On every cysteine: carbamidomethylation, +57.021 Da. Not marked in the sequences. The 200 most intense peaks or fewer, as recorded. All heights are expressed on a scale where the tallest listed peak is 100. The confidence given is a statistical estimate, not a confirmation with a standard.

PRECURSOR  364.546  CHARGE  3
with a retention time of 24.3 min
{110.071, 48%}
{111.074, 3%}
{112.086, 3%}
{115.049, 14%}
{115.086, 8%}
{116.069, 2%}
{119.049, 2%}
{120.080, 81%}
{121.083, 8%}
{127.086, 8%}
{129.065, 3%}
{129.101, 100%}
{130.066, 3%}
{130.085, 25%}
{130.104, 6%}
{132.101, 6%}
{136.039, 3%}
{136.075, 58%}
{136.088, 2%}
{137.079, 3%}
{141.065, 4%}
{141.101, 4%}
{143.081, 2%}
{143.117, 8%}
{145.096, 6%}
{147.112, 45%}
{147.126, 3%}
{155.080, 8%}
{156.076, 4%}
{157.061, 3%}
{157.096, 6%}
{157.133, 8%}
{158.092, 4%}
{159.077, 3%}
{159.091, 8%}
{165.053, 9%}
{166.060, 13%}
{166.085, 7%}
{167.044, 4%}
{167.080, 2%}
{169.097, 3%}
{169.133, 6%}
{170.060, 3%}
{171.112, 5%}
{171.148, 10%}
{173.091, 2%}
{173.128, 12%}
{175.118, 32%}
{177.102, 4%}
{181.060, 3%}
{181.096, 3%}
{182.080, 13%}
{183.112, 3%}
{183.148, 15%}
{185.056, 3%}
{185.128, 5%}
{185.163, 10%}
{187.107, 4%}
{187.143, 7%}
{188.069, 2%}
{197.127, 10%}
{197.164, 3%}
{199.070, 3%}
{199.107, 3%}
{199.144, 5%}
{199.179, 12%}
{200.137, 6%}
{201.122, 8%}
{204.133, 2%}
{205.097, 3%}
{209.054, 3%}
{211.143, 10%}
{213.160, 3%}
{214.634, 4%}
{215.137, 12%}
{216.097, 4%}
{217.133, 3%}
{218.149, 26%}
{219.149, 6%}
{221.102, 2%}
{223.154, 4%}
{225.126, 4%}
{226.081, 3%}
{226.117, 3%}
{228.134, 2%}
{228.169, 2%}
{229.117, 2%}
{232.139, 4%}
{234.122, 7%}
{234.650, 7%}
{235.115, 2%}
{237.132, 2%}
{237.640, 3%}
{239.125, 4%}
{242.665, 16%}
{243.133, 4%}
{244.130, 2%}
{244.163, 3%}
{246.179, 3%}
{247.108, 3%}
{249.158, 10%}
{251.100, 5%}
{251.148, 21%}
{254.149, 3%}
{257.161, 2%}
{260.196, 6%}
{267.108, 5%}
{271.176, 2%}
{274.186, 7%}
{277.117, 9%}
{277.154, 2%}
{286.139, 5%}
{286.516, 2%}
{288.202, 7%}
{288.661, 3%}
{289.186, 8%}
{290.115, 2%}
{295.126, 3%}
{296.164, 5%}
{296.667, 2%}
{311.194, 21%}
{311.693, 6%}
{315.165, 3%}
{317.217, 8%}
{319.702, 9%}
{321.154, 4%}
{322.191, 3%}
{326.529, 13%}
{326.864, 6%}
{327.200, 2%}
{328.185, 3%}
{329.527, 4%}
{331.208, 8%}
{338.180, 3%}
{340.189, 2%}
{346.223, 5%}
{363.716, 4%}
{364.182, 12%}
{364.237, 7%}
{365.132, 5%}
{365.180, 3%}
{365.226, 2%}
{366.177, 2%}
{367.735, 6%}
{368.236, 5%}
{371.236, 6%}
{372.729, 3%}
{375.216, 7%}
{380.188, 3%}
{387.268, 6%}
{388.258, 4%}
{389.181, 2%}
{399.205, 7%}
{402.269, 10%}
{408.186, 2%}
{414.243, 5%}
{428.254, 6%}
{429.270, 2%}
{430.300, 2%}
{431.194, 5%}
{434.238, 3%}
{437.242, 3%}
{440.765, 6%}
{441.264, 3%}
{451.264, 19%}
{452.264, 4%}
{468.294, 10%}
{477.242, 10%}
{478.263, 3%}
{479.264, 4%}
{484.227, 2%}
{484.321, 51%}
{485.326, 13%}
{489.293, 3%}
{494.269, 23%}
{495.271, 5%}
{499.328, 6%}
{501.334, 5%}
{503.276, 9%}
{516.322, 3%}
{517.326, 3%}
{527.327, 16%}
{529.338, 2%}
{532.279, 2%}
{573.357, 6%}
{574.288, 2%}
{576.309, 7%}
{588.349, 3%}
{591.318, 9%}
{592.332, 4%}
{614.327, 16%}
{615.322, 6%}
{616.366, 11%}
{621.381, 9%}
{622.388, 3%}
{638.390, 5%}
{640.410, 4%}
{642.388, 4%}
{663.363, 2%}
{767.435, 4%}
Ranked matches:
  GGPLEHVIAAK, probability 99%
Formula: C49H82N14O14
Peaks accounted for: {"110.07": "imm H", "111.07": "imm H iso1", "115.05": "b2", "129.10": "y1-H2O", "130.09": "y1-NH3", "130.10": "y1-H2O iso1", "145.10": "y3 2+", "147.11": "y1", "200.14": "y2-H2O", "201.12": "y2-NH3", "218.15": "y2", "271.18": "y3-H2O", "289.19": "y3", "319.70": "y6 2+", "326.53": "y9 3+", "326.86": "y9 3+ iso1", "327.20": "y9 3+ iso2", "366.18": "internal EHV", "375.22": "y7-H2O 2+", "380.19": "internal LEH", "402.27": "y4", "440.77": "y8 2+", "441.26": "y8 2+ iso1", "477.24": "internal PLEH", "489.29": "y9 2+", "501.33": "y5", "576.31": "internal PLEHV", "638.39": "y6", "767.44": "y7"}

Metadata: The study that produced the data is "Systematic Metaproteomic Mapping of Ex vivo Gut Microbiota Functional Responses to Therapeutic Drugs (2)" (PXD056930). Conditions of this sample: organism: human gut metagenome; material: feces (ex vivo cultured gut microbiota). Proteolysis was carried out with trypsin. Instrument = Orbitrap Exploris 480; fragmentation = HCD.